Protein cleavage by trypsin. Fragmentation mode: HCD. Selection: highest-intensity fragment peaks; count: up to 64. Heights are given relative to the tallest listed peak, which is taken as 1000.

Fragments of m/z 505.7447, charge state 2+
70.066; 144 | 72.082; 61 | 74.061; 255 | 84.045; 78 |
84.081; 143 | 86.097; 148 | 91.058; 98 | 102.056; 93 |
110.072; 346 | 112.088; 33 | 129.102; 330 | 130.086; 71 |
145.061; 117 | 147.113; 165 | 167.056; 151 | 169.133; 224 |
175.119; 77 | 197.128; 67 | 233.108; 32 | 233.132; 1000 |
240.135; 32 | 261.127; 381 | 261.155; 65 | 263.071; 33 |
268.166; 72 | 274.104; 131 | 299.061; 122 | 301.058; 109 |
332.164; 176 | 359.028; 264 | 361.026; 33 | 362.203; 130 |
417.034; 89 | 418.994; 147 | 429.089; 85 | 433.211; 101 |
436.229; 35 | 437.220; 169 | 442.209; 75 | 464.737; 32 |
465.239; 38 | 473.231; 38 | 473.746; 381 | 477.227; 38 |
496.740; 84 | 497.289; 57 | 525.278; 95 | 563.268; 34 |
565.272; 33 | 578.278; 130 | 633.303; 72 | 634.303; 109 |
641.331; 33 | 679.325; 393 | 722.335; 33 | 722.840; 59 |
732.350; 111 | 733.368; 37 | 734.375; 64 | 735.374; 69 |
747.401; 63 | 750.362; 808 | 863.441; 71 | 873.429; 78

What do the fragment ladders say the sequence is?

The 2+ precursor at m/z 505.7447 corresponds to a neutral mass of 1009.475 Da.

y series (read from the C-terminus; start 19.018, water plus a proton):
y1 147.113: +128.095 = K
y2 261.155: +114.042 = N
y3 362.203: +101.048 = T
y4 477.227: +115.024 = D
y5 578.278: +101.051 = T
y6 679.325: +101.047 = T
y7 750.362: +71.037 = A
y8 863.441: +113.079 = L/I
Mass difference, last y ion to MH+: 147.04 = M(+15.99)

b fragments, read from the N-terminus, starting with one proton (1.007):
b2 261.127: +260.120 = possibly L/I + M(+15.99), or P + Y
b3 332.164: +71.037 = A
b4 433.211: +101.047 = T

The sequence assigned to this spectrum is M(+15.99)LATTDTNK, and its computed mass is 1009.475 Da. The masses do not tell L from I, so that choice is not read from the ladders.

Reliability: 99%
Peak identities: 147.11 (y1), 261.16 (y2), 362.20 (y3), 477.23 (y4), 578.28 (y5), 679.33 (y6), 750.36 (y7), 863.44 (y8), 261.13 (b2), 332.16 (b3), 433.21 (b4), 129.10 (y1-18), 130.09 (y1-17), 732.35 (y7-18), 197.13 (b2-64), 268.17 (b3-64), 233.13 (a2), 473.75 (parent-64^2), 496.74 (parent-18^2), 74.06 (imm(T)), 84.08 (imm(K-17)), 86.10 (imm(L/I))